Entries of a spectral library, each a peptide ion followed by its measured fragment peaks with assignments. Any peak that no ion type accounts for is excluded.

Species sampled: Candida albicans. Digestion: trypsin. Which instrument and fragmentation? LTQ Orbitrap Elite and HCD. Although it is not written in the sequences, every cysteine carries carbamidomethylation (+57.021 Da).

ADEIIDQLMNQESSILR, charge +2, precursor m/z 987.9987
101.072 <13> (imm(Q))
102.056 <16> (imm(E))
158.093 <4> (y1-NH3)
159.077 <12> (a2)
169.062 <4> (b2-H2O)
173.130 <4> (internal SI-CO)
175.120 <32> (y1)
187.073 <54> (b2)
199.181 <6> (internal II-CO)
201.125 <6> (internal SI)
215.140 <9> (internal EI-CO)
227.177 <5> (internal II)
229.119 <6> (internal ID)
243.136 <11> (internal EI)
244.094 <12> (internal DQ)
245.079 <12> (internal DE)
271.178 <4> (y2-NH3)
288.121 <5> (a3)
288.205 <14> (y2)
316.116 <100> (b3)
357.180 <14> (internal IDQ)
401.207 <18> (a4)
401.289 <5> (y3)
429.201 <43> (b4)
488.324 <7> (y4)
514.288 <5> (a5)
542.289 <8> (b5)
575.357 <18> (y5)
704.403 <13> (y6)
768.350 <4> (b7-NH3)
785.374 <7> (b7)
815.434 <4> (y7-NH3)
832.460 <14> (y7)
898.456 <5> (b8)
929.479 <4> (y8-NH3)
946.500 <35> (y8)
1060.528 <4> (y9-NH3)
1077.542 <57> (y9)
1190.631 <30> (y10)
1301.655 <13> (y11-NH3)
1318.686 <18> (y11)
1433.717 <48> (y12)
1529.771 <4> (y13-NH3)
1546.805 <25> (y13)
How sure: confident

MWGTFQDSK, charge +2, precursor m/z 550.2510
101.072 <16> (imm(Q))
104.054 <73> (imm(M))
120.082 <49> (imm(F))
129.103 <52> (y1-H2O)
130.087 <19> (y1-NH3)
147.114 <37> (y1)
159.093 <57> (imm(W))
216.135 <7> (y2-H2O)
234.146 <40> (y2)
290.134 <100> (a2)
318.129 <16> (b2)
349.174 <20> (y3)
391.162 <10> (internal FQD)
459.220 <7> (y4-H2O)
460.207 <12> (y4-NH3)
476.219 <6> (y8-NH3^2+)
477.232 <16> (y4)
624.302 <18> (y5)
725.350 <11> (y6)
764.363 <12> (y7-H2O)
782.372 <75> (y7)
968.455 <15> (y8)
How sure: confident

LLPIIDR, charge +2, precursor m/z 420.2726
112.088 <4> (imm(R-NH3))
158.093 <8> (y1-NH3)
175.120 <76> (y1)
183.150 <84> (internal LP-CO)
199.182 <76> (a2)
201.124 <4> (internal ID-CO)
211.145 <32> (internal LP)
227.177 <15> (b2)
229.119 <4> (internal ID)
273.121 <9> (y2-NH3)
290.147 <10> (y2)
307.189 <57> (y5^2+)
324.233 <3> (b3)
386.207 <7> (y3-NH3)
403.232 <86> (y3)
439.259 <3> (internal PIID)
516.317 <60> (y4)
595.361 <2> (y5-H2O)
596.345 <5> (y5-NH3)
613.370 <100> (y5)
How sure: probable

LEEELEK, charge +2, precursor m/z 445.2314
102.056 <39> (imm(E))
129.103 <58> (y1-H2O)
130.087 <30> (y1-NH3)
147.114 <53> (y1)
215.140 <100> (a2)
225.125 <5> (b2-H2O)
243.135 <37> (b2)
258.146 <31> (y2-H2O)
276.157 <31> (y2)
354.168 <9> (b3-H2O)
370.126 <14> (internal EEE-H2O)
372.178 <12> (b3)
388.137 <18> (internal EEE)
389.242 <24> (y3)
483.212 <4> (b4-H2O)
500.276 <8> (y4-H2O)
501.218 <6> (b4)
518.286 <13> (y4)
629.317 <15> (y5-H2O)
647.329 <46> (y5)
758.358 <16> (y6-H2O)
776.371 <48> (y6)
How sure: confident

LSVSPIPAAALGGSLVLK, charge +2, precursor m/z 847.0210
129.103 <52> (y1-H2O)
130.087 <19> (y1-NH3)
147.114 <35> (y1)
173.129 <17> (a2)
183.115 <12> (b2-H2O)
201.124 <42> (b2)
228.136 <21> (internal LGG)
240.136 <32> (internal PAA)
256.130 <12> (internal SVS-H2O)
258.146 <9> (internal GSL)
260.199 <13> (y2)
274.144 <12> (internal SVS)
282.183 <34> (b3-H2O)
298.179 <21> (internal SPI)
299.175 <10> (internal ALGG)
300.193 <9> (b3)
311.174 <22> (internal PAAA)
313.188 <8> (internal AALG)
369.218 <16> (b4-H2O)
387.228 <19> (b4)
424.261 <14> (internal PAAAL)
466.273 <14> (b5-H2O)
484.280 <15> (b5)
548.845 <25> (y12^2+)
597.357 <8> (b6)
673.429 <27> (y7)
786.516 <12> (y8)
857.554 <12> (y9)
928.583 <11> (y10)
1096.682 <100> (y12)
1306.823 <37> (y14)
How sure: confident